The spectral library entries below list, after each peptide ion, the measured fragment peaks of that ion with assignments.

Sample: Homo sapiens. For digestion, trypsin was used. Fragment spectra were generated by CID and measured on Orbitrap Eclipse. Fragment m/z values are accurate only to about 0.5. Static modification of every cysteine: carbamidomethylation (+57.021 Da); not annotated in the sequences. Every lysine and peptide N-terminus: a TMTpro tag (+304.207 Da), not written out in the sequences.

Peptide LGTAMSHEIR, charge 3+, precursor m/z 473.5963
865.47 : 14 b6
847.44 : 4 b6-H2O
843.40 : 6 y7
779.42 : 6 b5+i
778.44 : 26 b5
773.33 : 8 y6+i
772.39 : 30 y6
685.35 : 6
648.39 : 18 b4+i
647.41 : 95 b4
646.42 : 12
644.99 : 7
642.35 : 18 y5+i
641.37 : 87 y5
633.34 : 5
632.50 : 21
631.60 : 23
630.53 : 19
629.49 : 23 b4-H2O
623.46 : 17
622.64 : 21
614.08 : 4
608.55 : 6
577.34 : 6 b3+i
576.39 : 30 b3
567.47 : 5
566.41 : 100 b8²⁺
559.21 : 5
558.31 : 23
557.38 : 15 b8-H2O²⁺
555.42 : 14 y4+i
554.33 : 53 y4
552.33 : 10
518.54 : 7
501.79 : 17
492.89 : 12
487.69 : 7
467.68 : 48 p-H2O³⁺
464.83 : 6
464.08 : 5
461.77 : 31
459.01 : 13
457.82 : 7
456.00 : 5
452.64 : 6
451.37 : 11
441.50 : 5
438.72 : 35
437.96 : 8
433.27 : 9 b6²⁺
424.27 : 5 b6-H2O²⁺
422.37 : 21 y7²⁺
418.28 : 16
417.26 : 32 y3
390.07 : 5
386.80 : 28 y6²⁺
377.84 : 4
359.05 : 6
321.29 : 33 y5²⁺
315.33 : 14
288.26 : 43 y2
279.74 : 6
277.79 : 29 y4²⁺
175.17 : 7 y1
Confidence: confident, 99%

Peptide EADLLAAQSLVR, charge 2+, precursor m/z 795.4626
1436.69 : 18
1435.68 : 72
1434.68 : 83
1433.67 : 53
1432.69 : 43
1431.70 : 35
1430.67 : 38
1429.68 : 65
1428.68 : 30
1416.78 : 10 b11+i
1415.66 : 19 b11
1360.67 : 14
1157.54 : 23 y11+i
1156.58 : 53 y11
1116.55 : 11 b8
1086.56 : 10 y10+i
1085.55 : 24 y10
988.52 : 17 b7
971.49 : 42 y9+i
970.55 : 92 y9
968.36 : 33
966.98 : 11
917.49 : 29 b6
911.76 : 28
903.31 : 10
857.45 : 24 y8
847.54 : 14 b5+i
846.52 : 37 b5
836.39 : 18
835.58 : 43
786.55 : 19 p-H2O²⁺
778.43 : 10
777.49 : 18
774.36 : 46
773.50 : 14
767.38 : 12
766.54 : 11
763.53 : 12
762.63 : 11
757.74 : 12
745.54 : 14 y7+i
744.41 : 30 y7
734.56 : 11 b4+i
733.37 : 28 b4
717.40 : 30
715.35 : 16
714.39 : 27
712.57 : 23
690.59 : 12
680.37 : 13
673.34 : 21 y6
648.08 : 26
637.24 : 10
621.34 : 18 b3+i
620.29 : 100 b3
602.36 : 14 y5
593.33 : 16
564.33 : 15
535.31 : 11
534.63 : 10
505.24 : 12 b2
459.38 : 13
451.28 : 37
434.23 : 30 b1
Confidence: confident, 99%

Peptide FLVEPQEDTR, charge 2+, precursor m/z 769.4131
1384.62 : 6
1383.73 : 23
1382.71 : 30
1381.71 : 23
1380.71 : 23
1379.71 : 13
1378.68 : 15
1377.68 : 16
1376.70 : 15
1363.74 : 4 b9
1308.66 : 6
1263.66 : 22 b8+i
1262.64 : 100 b8
1261.62 : 4
1233.59 : 7
1147.56 : 7 b7
1102.15 : 5
1087.52 : 10 y9+i
1086.56 : 32 y9
1018.59 : 5 b6
978.31 : 6
974.47 : 5 y8+i
973.44 : 22 y8
875.41 : 6 y7+i
874.37 : 19 y7
857.53 : 4
856.36 : 4 y7-H2O
818.44 : 4
805.30 : 5
794.54 : 9 b4+i
793.48 : 67 b4
792.58 : 5
787.35 : 7
760.61 : 5 p-H2O²⁺
757.68 : 3
754.34 : 4
752.41 : 7
751.41 : 11
748.53 : 7
747.44 : 7
746.50 : 11 y6+i
745.37 : 68 y6
737.49 : 5
736.54 : 3
728.49 : 4
720.48 : 7
719.59 : 8
711.52 : 7
696.95 : 5
665.33 : 6 b3+i
664.47 : 37 b3
663.52 : 4
636.40 : 6 a3
588.42 : 14
565.37 : 27 b2
537.36 : 4 a2
522.42 : 3
475.31 : 15
452.29 : 28 b1
451.30 : 10
424.36 : 8 a1
391.16 : 3 y3
376.21 : 8
276.19 : 31 y2
Confidence: confident, 99%

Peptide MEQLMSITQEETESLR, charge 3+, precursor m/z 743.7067
1238.65 : 13 b8
1138.62 : 16 b7+i
1137.59 : 47 b7
1093.49 : 18 y9+i
1092.49 : 53 y9
1075.53 : 11 y9-NH3
1074.39 : 10
1024.53 : 15 b6
1019.17 : 50 b15-H2O²⁺
1007.45 : 10
1006.50 : 32 b6-H2O
991.46 : 27 y8
972.07 : 12
971.35 : 15
962.52 : 20 b14-H2O²⁺
949.45 : 14
948.43 : 25
947.45 : 31
946.44 : 21
937.46 : 33 b5
928.16 : 20 b13²⁺
919.08 : 79 b13-H2O²⁺
864.44 : 16 y7+i
863.43 : 100 y7
854.70 : 17
817.38 : 22
812.78 : 23
807.53 : 13 b4+i
806.45 : 31 b4
734.40 : 23 y6
731.89 : 37
726.42 : 22
725.44 : 32
717.86 : 24
716.34 : 15 y6-H2O
693.47 : 33 b3
687.39 : 13
686.70 : 25
647.00 : 14 y11²⁺
641.53 : 32
640.59 : 17
620.42 : 21
619.75 : 62 b8²⁺
610.65 : 17
605.36 : 25 y5
597.55 : 11
585.45 : 23
584.59 : 45
583.51 : 12
569.44 : 18
565.35 : 12 b2
560.36 : 78
546.85 : 18 y9²⁺
530.91 : 10
519.37 : 17
518.62 : 30
512.76 : 19
505.27 : 10 y4+i
504.34 : 40 y4
503.65 : 28
469.31 : 16
451.29 : 24
403.83 : 18
375.23 : 36 y3
Confidence: confident, 99%